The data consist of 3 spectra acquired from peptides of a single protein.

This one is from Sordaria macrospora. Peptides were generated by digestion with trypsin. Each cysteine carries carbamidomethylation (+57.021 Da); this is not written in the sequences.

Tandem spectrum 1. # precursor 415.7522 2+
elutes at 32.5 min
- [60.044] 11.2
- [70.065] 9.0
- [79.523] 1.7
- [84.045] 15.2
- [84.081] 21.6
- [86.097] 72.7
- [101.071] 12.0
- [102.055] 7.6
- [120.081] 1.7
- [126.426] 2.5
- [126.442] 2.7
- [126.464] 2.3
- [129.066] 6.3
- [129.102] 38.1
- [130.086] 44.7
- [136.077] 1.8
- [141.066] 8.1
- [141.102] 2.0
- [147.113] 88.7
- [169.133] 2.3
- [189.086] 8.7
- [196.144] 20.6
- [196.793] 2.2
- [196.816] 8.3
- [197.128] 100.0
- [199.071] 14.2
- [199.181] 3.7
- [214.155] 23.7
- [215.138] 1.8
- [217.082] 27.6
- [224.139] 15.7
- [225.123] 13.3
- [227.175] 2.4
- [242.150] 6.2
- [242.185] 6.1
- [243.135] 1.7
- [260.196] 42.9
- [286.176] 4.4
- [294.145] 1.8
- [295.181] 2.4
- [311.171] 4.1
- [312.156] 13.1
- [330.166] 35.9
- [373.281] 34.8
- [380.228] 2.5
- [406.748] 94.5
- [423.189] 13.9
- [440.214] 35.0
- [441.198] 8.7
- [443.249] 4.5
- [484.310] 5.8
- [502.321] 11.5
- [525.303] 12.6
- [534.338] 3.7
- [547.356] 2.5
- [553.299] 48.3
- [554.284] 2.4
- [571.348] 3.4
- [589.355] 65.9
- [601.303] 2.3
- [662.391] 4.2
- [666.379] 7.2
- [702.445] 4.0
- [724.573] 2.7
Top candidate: QLSELLK [99%]
Annotated peaks: y1 = 147.113, y2 = 260.196, y3 = 373.281, y4 = 502.321, y5 = 589.355, y5++ = 295.181, y6 = 702.445, b2 = 242.150, y1-H2O = 129.102, y1-NH3 = 130.086, y2-H2O = 242.185, y4-H2O = 484.310, y5-H2O = 571.348, y5-H2O++ = 286.176, b2-H2O = 224.139, b2-NH3 = 225.123, b3-H2O = 311.171, b3-NH3 = 312.156, b4-H2O = 440.214, b4-NH3 = 441.198, b5-H2O = 553.299, b5-NH3 = 554.284, b6-H2O = 666.379, a1 = 101.071, a2 = 214.155, precursor-H2O++ = 406.748, int. SE-CO = 189.086, int. SE-H2O = 199.071, int. LL-CO = 199.181, int. EL-CO = 215.138, int. SE = 217.082, int. LL = 227.175, int. EL = 243.135, int. LSE = 330.166, int. LSEL = 443.249, imm S = 60.044, imm E-H2O = 84.045, imm K-NH3 = 84.081, imm L/I = 86.097, imm E = 102.055

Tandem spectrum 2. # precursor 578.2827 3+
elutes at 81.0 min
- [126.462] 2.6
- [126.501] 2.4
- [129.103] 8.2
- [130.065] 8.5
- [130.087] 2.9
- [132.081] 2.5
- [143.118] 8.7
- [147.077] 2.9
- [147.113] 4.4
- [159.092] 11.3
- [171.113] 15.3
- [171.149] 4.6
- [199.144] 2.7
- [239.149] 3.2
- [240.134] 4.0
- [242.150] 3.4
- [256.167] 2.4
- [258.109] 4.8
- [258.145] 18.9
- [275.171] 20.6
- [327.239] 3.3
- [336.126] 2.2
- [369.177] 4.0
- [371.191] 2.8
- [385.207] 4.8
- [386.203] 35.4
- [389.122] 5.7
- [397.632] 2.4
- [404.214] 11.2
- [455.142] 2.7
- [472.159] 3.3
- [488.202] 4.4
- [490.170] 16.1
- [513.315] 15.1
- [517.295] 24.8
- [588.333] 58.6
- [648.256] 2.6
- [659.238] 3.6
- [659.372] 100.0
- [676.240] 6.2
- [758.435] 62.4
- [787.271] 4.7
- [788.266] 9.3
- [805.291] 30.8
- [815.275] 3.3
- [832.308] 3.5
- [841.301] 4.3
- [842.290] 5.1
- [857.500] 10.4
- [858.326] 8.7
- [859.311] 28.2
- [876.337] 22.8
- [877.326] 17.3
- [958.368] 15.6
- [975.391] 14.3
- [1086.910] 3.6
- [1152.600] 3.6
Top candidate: CNNTWEAVVAAIEQK [99%]
Annotated peaks: y1 = 147.113, y2 = 275.171, y3 = 404.214, y4 = 517.295, y5 = 588.333, y6 = 659.372, y7 = 758.435, y8 = 857.500, b3 = 389.122, b4 = 490.170, b5 = 676.240, b6 = 805.291, b7 = 876.337, b8 = 975.391, y1-H2O = 129.103, y1-NH3 = 130.087, y2-NH3 = 258.145, y3-H2O = 386.203, b4-H2O = 472.159, b6-H2O = 787.271, b6-NH3 = 788.266, b7-H2O = 858.326, b7-NH3 = 859.311, b8-NH3 = 958.368, a5 = 648.256, int. AV-CO = 143.118, int. AV = 171.113, int. VV-CO = 171.149, int. VV = 199.144, int. VAA = 242.150, int. AAI = 256.167, int. EQ = 258.109, int. IEQ = 371.191, int. AAIE = 385.207, imm W = 159.092

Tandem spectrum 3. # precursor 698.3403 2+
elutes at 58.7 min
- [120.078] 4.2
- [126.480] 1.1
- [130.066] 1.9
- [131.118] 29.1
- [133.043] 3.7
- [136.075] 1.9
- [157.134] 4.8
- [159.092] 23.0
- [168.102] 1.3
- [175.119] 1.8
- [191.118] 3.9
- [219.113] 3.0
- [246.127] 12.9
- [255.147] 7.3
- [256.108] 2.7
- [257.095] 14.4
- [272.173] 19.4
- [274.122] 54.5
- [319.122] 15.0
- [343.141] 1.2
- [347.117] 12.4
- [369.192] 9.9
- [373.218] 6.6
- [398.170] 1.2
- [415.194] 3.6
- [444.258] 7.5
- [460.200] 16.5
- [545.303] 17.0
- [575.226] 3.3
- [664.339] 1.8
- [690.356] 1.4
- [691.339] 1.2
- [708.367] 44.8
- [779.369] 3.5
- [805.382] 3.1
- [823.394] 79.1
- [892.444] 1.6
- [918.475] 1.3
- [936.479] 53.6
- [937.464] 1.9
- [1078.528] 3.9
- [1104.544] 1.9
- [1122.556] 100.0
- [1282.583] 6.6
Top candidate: ICWIDYTATPR [99%]
Annotated peaks: y1 = 175.119, y2 = 272.173, y3 = 373.218, y4 = 444.258, y5 = 545.303, y6 = 708.367, y7 = 823.394, y8 = 936.479, y9 = 1122.556, y10 = 1282.583, b2 = 274.122, b3 = 460.200, y2-NH3 = 255.147, y6-H2O = 690.356, y6-NH3 = 691.339, y7-H2O = 805.382, y8-H2O = 918.475, y9-H2O = 1104.544, b2-H2O = 256.108, a2 = 246.127, int. CW-CO = 319.122, int. CW = 347.117, int. WID = 415.194, int. CWID = 575.226, imm C(cam) = 133.043, imm Y = 136.075, imm W = 159.092

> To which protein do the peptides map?
Glutamine synthetase (SMACR_07837, A0A8S8ZSJ5).

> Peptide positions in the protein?
QLSELLK (76-82), CNNTWEAVVAAIEQK (83-97), ICWIDYTATPR (457-467).

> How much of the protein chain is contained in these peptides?
Residue count: 33 covered of 900 total (4%).